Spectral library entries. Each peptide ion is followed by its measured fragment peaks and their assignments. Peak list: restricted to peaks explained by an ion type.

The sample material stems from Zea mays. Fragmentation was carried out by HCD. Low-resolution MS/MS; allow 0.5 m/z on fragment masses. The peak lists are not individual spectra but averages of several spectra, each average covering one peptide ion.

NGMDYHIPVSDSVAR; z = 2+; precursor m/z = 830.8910
136.03 (24) = immonium Y
175.10 (35) = y1
303.15 (14) = b3
401.29 (18) = b4-NH3
414.28 (15) = y4-H2O
418.03 (22) = b4
432.39 (50) = y4
622.56 (16) = y11^2+
634.50 (18) = y6
701.34 (27) = b6-NH3
718.38 (100) = b6
719.40 (36) = b6 iso1
812.53 (13) = y8-H2O
813.44 (32) = b7-H2O or y8-NH3
821.83 (16) = prec-H2O^2+
822.80 (36) = prec-NH3^2+
943.61 (83) = y9
944.53 (34) = y9 iso1
1080.65 (59) = y10
1081.59 (23) = y10 iso1
1243.89 (12) = y11
1358.75 (18) = y12
P(correct): 99%

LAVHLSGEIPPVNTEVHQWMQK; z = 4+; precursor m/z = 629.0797
258.18 (14) = y2-NH3
406.28 (11) = y3
421.32 (20) = b4
429.41 (11) = y6^2+
499.95 (20) = y12^3+
506.45 (11) = a5
532.20 (75) = y13^3+
534.40 (24) = b5
592.39 (12) = y4
621.47 (11) = b6
651.02 (18) = y10^2+
703.47 (10) = b19^3+ or y5-NH3
720.48 (17) = y5
749.12 (58) = y12^2+
779.60 (14) = b15^2+
797.71 (87) = y13^2+
807.56 (100) = b8
808.53 (37) = b8 iso1
857.49 (17) = y6
920.62 (35) = b9
921.63 (16) = b9 iso1
P(correct): 99%

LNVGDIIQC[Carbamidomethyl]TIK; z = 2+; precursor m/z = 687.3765
147.11 (21) = y1
200.16 (17) = a2
211.19 (28) = b2-NH3
228.20 (100) = b2
242.16 (8) = y2-H2O
260.24 (9) = y2
327.26 (8) = b3
361.39 (11) = y3
482.31 (14) = b5-NH3
499.36 (8) = b5
521.37 (27) = y4
522.39 (8) = y4 iso1
595.39 (9) = b6-NH3
632.41 (15) = y5-NH3
649.40 (32) = y5
762.55 (49) = y6
763.55 (12) = y6 iso1
875.57 (26) = y7
876.49 (11) = y7 iso1
990.61 (19) = y8
991.66 (9) = y8 iso1
1047.59 (81) = y9
1048.58 (33) = y9 iso1
1146.72 (34) = y10
1147.78 (17) = y10 iso1
P(correct): 99%

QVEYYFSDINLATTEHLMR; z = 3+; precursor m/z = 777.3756
158.14 (4) = y1-NH3
228.21 (23) = b2
340.22 (22) = b3-NH3
502.37 (11) = b4-H2O
556.38 (27) = y4
750.85 (10) = y13^2+
786.48 (30) = y6
787.46 (13) = y6 iso1
869.59 (14) = y7-H2O
870.61 (10) = y7-H2O iso1
887.54 (75) = y7
940.59 (12) = y8-H2O
958.57 (100) = y8
959.56 (33) = y8 iso1
1032.54 (5) = b8
1071.64 (35) = y9
1072.61 (13) = y9 iso1
1127.56 (7) = b9-H2O
1167.65 (8) = y10-H2O
1168.66 (10) = y10-NH3
1185.68 (52) = y10
1186.68 (25) = y10 iso1
1241.63 (16) = b10-H2O
1242.58 (8) = b10-H2O iso1
1647.92 (5) = y14
P(correct): 99%

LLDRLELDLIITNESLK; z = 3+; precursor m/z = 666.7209
147.16 (6) = y1
199.19 (17) = a2
227.16 (7) = b2
260.24 (4) = y2
342.25 (4) = b3
347.30 (10) = y3
458.31 (5) = y4-H2O
476.38 (6) = y4
484.78 (8) = b8^2+
498.39 (4) = b4
590.40 (18) = y5
591.34 (4) = y5 iso1
691.50 (49) = y6
692.50 (12) = y6 iso1
740.56 (15) = b6
741.47 (6) = b6 iso1
786.59 (5) = y7-H2O
804.58 (65) = y7
805.57 (16) = y7 iso1
853.59 (7) = b7
886.72 (4) = y15^2+
917.60 (16) = y8
918.60 (5) = y8 iso1
968.62 (100) = b8
969.62 (31) = b8 iso1
1081.70 (66) = b9
1082.70 (23) = b9 iso1
1194.80 (21) = b10
1195.81 (8) = b10 iso1
P(correct): 99%

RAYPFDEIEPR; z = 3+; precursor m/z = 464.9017
120.21 (65) = immonium F
129.14 (17) = a1
136.10 (67) = immonium Y
175.12 (38) = y1
200.13 (18) = a2
228.13 (19) = b2
254.06 (8) = y2-H2O
255.10 (18) = y2-NH3
272.14 (76) = y2
363.16 (32) = a3
383.19 (12) = y3-H2O
391.16 (100) = b3
392.14 (26) = b3 iso1
401.19 (14) = y3
501.89 (12) = y8^2+
514.24 (28) = y4
635.28 (12) = b5
643.27 (19) = y5
644.26 (8) = y5 iso1
750.28 (26) = b6
751.34 (14) = b6 iso1
758.29 (22) = y6
759.31 (10) = y6 iso1
879.27 (10) = b7
P(correct): 99%